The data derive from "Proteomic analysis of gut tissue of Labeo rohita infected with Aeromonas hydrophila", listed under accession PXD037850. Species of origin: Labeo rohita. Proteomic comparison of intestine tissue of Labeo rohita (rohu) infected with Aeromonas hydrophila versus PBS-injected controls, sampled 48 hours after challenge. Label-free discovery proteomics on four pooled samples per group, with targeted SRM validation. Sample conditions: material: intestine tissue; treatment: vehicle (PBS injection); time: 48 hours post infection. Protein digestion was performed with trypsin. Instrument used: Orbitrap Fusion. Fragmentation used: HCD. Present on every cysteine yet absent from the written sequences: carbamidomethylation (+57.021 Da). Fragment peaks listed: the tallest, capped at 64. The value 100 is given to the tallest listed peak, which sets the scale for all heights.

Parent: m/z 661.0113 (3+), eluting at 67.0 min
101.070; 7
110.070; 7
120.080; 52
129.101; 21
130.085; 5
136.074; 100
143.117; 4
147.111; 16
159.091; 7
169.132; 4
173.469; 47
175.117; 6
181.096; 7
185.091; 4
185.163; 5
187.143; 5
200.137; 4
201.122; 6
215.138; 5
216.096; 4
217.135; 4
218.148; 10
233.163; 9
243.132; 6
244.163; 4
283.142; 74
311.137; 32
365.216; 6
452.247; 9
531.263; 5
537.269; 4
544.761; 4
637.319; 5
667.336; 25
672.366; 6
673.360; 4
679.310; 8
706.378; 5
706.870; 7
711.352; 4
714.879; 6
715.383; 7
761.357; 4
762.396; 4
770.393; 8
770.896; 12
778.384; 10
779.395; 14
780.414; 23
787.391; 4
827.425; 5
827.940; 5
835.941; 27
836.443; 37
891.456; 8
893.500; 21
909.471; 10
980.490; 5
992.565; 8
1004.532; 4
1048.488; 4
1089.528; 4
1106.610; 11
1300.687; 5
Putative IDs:
1. YFIEQGHNVLLSQSFAK - 0.99
Mods: none; Share of listed intensity explained: 74%; Bonds covered: 14 of 16; Observed mass: 1980.012 Da; Order not shown by the fragments: G6-H7, S12-Q13
Explained peaks: 101.070 is imm(Q), 110.070 is imm(H), 120.080 is imm(F), 129.101 is y1-H2O, 130.085 is y1-NH3, 136.074 is imm(Y), 147.111 is y1, 200.137 is y2-H2O, 201.122 is y2-NH3, 215.138 is internal IE-CO, 216.096 is internal SQ, 218.148 is y2, 243.132 is internal IE, 283.142 is a2, 311.137 is b2, 365.216 is y3, 452.247 is y4, 544.761 is b9^2, 667.336 is y6, 714.879 is y13^2, 715.383 is y13^2 isotope, 770.393 is y14-H2O^2, 770.896 is y14-H2O^2 isotope, 779.395 is y14^2, 780.414 is y7, 827.425 is y15-NH3^2, 835.941 is y15^2, 836.443 is y15^2 isotope, 893.500 is y8, 909.471 is y16^2, 992.565 is y9, 1106.610 is y10, 1300.687 is y12